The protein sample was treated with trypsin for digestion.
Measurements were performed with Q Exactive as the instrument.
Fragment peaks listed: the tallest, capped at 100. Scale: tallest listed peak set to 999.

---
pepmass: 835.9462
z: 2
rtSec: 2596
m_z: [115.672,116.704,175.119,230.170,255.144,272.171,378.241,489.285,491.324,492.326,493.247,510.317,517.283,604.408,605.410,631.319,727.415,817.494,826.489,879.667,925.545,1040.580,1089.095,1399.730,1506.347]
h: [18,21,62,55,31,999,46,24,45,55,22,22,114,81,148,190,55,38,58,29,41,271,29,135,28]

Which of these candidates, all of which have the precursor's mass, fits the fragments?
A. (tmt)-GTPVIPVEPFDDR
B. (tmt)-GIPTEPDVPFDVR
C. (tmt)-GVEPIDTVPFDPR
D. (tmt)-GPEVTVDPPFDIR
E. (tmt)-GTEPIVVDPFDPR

E fits best. Matched b and y ions stand at 1 for A, 2 for B, 5 for C, 1 for D and 9 for E.

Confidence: confident
Peak assignments: 272.171: y2; 1040.580: b8; 631.319: y5; 1399.730: b11; 517.283: b3; 175.119: y1; 826.489: b6; 230.170: tag ion; 727.415: b5; 925.545: b7; 255.144: y2-NH3; 489.285: a3